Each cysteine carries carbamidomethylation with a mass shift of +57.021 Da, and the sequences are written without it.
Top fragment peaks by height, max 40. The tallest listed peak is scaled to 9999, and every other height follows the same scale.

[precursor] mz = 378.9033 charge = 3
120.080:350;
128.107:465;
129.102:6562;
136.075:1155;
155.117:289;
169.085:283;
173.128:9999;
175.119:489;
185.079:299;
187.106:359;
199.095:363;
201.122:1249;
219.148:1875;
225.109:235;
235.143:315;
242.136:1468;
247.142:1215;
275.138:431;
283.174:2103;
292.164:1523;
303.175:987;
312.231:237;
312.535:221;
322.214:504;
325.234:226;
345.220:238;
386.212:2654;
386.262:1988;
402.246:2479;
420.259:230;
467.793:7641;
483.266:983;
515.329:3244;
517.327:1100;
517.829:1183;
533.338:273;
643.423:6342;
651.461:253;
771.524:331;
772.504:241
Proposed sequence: TVYKKLVQR
Match probability: 99%
Theoretical neutral mass: 1133.6921 Da | Mass error: -3.5 ppm | Matched intensity: 66% | Organism: Homo sapiens | Order not shown by the fragments: none
Labelled peaks: 173.128 a2, 467.793 y7²⁺, 643.423 y5, 515.329 y4, 402.246 y3, 386.262 y6²⁺, 292.164 int(YK), 201.122 b2, 517.829 y8²⁺+i, 136.075 imm Y, 517.327 y8²⁺, 303.175 y2, 322.214 y5²⁺, 175.119 y1, 771.524 y6, 533.338 int(YKKL), 345.220 y8³⁺, 420.259 int(YKK)

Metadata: The sample derives from Homo sapiens. Frag. method: HCD.